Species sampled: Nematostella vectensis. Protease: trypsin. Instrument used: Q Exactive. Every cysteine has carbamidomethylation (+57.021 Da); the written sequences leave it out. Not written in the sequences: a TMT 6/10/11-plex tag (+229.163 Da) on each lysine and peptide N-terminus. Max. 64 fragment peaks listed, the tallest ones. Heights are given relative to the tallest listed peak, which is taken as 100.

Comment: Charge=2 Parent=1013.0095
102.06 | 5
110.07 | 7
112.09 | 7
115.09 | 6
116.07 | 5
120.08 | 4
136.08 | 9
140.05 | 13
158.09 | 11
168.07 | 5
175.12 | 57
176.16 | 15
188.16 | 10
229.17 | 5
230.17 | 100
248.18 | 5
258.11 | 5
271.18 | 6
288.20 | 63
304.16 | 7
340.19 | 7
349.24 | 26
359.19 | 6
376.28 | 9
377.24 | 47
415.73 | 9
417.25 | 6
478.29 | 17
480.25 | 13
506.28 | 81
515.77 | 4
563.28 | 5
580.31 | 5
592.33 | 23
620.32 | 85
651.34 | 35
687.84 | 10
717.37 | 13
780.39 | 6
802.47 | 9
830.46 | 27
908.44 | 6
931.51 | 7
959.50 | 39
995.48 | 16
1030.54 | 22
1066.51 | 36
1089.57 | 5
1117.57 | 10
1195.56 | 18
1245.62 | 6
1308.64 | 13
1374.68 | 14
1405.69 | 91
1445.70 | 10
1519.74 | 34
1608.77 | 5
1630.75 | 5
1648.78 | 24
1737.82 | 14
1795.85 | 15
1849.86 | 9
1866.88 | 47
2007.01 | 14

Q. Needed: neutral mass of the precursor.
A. 2024.004 Da, which is the difference m/z − 1.00728 multiplied by 2.

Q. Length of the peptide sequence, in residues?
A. Residues: 15.

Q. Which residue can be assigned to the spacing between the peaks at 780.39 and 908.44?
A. The residue mass of glutamine (Q) is 128.06, which matches the gap of 128.05.

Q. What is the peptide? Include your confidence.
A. FENPLEASQEAYELR [high]

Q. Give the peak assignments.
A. E immonium = 102.06, R-NH3 immonium = 112.09, F immonium = 120.08, Y immonium = 136.08, y1-NH3 = 158.09, y1 = 175.12, whole tag = 230.17, internal-QE = 258.11, y2-NH3 = 271.18, y2 = 288.20, internal-PLE = 340.19, a1 = 349.24, b1 = 377.24, y3 = 417.25, a2 = 478.29, b2 = 506.28, y4-NH3 = 563.28, y4 = 580.31, a3 = 592.33, b3 = 620.32, y5 = 651.34, b4 = 717.37, y6 = 780.39, a5 = 802.47, b5 = 830.46, y7 = 908.44, a6 = 931.51, b6 = 959.50, y8 = 995.48, b7 = 1030.54, y9 = 1066.51, a8 = 1089.57, b8 = 1117.57, y10 = 1195.56, b9 = 1245.62, y11 = 1308.64, b10 = 1374.68, y12 = 1405.69, b11 = 1445.70, y13 = 1519.74, b12 = 1608.77, y14 = 1648.78, b13 = 1737.82